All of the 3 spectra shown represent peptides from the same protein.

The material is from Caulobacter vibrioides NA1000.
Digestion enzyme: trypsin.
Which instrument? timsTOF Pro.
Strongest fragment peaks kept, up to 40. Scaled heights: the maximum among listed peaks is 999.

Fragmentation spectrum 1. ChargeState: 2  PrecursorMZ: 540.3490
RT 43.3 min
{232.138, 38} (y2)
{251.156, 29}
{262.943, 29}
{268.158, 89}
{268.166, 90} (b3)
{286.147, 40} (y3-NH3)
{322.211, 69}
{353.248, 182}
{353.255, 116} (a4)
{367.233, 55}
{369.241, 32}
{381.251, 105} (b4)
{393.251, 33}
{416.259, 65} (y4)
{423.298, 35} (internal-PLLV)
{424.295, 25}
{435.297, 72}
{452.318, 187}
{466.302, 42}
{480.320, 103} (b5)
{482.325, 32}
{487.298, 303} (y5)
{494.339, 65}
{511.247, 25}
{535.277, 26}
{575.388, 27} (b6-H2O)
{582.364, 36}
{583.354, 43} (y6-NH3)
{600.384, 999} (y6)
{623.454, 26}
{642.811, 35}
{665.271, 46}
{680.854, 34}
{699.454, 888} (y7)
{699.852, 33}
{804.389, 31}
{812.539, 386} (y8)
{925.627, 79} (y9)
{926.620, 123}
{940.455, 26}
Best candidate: GPLLVIALAGR [99%]

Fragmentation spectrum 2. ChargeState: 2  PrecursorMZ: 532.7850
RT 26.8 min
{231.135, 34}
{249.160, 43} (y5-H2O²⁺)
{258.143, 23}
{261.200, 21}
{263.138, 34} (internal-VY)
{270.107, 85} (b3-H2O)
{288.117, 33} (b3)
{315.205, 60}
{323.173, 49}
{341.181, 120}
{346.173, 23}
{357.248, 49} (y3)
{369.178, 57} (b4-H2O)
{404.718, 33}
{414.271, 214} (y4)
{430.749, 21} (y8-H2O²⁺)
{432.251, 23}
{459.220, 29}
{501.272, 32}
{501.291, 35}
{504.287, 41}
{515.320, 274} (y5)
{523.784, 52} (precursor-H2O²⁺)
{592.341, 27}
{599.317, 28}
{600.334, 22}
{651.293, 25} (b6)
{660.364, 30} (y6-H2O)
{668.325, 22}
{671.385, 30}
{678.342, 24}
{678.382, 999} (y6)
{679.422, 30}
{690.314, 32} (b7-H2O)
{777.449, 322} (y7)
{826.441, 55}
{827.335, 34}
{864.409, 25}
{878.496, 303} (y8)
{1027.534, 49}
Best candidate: GETVYTGPLK [99%]

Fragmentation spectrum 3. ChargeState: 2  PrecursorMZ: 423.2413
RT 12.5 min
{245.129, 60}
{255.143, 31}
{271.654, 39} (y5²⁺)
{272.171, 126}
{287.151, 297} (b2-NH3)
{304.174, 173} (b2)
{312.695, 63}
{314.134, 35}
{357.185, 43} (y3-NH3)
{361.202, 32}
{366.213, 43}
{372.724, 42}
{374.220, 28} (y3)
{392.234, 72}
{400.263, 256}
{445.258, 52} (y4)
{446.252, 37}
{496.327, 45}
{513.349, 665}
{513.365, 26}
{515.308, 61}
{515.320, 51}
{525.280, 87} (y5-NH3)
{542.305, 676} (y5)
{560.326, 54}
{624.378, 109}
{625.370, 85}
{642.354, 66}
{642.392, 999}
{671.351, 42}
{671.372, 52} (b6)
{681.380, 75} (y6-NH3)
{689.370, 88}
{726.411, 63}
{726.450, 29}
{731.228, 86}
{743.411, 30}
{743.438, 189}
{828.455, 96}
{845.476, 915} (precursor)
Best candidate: FRPAAQR [98%]

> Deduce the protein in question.
ADP-heptose LPS heptosyltransferase (CCNA_01930, A0A0H3C9G5).

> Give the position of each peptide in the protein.
GETVYTGPLK (43-52), GPLLVIALAGR (239-249), FRPAAQR (284-290).

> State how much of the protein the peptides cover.
Coverage 9% (28/323 residues).